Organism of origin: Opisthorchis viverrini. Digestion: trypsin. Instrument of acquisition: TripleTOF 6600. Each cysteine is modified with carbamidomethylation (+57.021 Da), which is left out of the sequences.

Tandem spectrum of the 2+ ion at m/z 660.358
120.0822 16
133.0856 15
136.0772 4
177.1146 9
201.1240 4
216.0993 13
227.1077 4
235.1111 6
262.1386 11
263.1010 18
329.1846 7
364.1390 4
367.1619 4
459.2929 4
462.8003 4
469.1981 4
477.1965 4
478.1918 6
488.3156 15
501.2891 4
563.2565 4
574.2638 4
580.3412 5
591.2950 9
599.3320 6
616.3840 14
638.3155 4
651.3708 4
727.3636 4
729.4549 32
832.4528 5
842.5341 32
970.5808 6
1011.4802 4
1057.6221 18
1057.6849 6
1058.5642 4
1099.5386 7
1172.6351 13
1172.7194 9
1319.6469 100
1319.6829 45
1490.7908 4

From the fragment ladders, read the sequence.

The precursor, m/z 660.358 with charge state 2+, has neutral mass 1318.701 Da.

The y series goes from the C-terminus, and its starting value is water plus a proton (19.018):
y2 262.1386: +243.1208 = a gap that could be D + K, or G + W, or R + S
y4 488.3156: +226.1770 = tentatively L/I + L/I
y5 616.3840: +128.0684 = Q
y6 729.4549: +113.0709 = L/I
y7 842.5341: +113.0792 = L/I
y8 970.5808: +128.0467 = Q
y9 1057.6221: +87.0413 = S
y10 1172.6351: +115.0130 = D
The gap from the last y ion to the whole peptide (MH+) is 147.07, which corresponds to F

With a proton (1.007) as the starting point, the b ladder from the N-terminus reads:
b2 263.1010: +262.0937 = a gap that could be D + F, or M + M
b4 478.1918: +215.0908 = a gap that could be N + T, or Q + S
b5 591.2950: +113.1032 = L/I
b7 832.4528: +241.1578 = a gap that could be L/I + Q

Together the steps give FDSQLLQ(226.1770 Da)(243.1208 Da), with each open stretch written as its mass. Any L could be I.

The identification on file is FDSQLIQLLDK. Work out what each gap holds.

LL accounts for the 226.1770 gap (calc. 226.168).
DK accounts for the 243.1208 gap (calc. 243.122).
Its calculated mass is 1318.713 Da, and the precursor gives 1318.701.

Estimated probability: 0.99
Assignments:
y6	729.4549
y7	842.5341
b2	263.1010
y9	1057.6221
immonium F	120.0822
y4	488.3156
y5	616.3840
y10	1172.6351
internal-SQ	216.0993
y2	262.1386
b5	591.2950
internal-SQL	329.1846
b4	478.1918
y8	970.5808
a2	235.1111
y5-NH3	599.3320
b7	832.4528
b5-NH3	574.2638
b9	1058.5642
prec-H2O++	651.3708